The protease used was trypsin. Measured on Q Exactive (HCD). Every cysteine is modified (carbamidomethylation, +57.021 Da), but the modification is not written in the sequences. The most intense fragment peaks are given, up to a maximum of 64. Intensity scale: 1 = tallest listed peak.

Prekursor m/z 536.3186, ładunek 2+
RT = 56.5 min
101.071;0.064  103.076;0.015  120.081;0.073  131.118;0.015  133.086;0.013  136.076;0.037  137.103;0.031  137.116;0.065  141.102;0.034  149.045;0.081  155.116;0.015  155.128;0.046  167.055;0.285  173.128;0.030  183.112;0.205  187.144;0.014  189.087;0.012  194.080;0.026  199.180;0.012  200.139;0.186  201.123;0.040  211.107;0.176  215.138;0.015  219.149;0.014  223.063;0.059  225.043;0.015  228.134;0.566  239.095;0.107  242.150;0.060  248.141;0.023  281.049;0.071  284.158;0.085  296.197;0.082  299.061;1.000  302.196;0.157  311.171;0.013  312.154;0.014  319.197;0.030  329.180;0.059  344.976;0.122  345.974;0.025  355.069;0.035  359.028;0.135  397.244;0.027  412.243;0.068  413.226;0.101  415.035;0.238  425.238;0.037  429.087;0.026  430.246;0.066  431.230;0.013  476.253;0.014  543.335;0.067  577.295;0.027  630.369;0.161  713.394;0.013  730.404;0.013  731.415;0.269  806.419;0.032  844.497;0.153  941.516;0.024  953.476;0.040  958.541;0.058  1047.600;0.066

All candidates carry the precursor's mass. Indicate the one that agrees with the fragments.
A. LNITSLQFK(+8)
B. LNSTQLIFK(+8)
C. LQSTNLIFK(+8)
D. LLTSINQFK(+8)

(A)

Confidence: 99%
Interpreted peaks:
mz,ion
228.134,b2
731.415,y6
200.139,a2
211.107,b2-NH3
630.369,y5
302.196,y2
844.497,y7
413.226,y3-NH3
120.081,imm F
412.243,y3-H2O
543.335,y4
137.116,y1-H2O
101.071,imm Q
329.180,int. NIT
958.541,y8
155.128,y1
425.238,b4-NH3
941.516,y8-NH3
311.171,int. NIT-H2O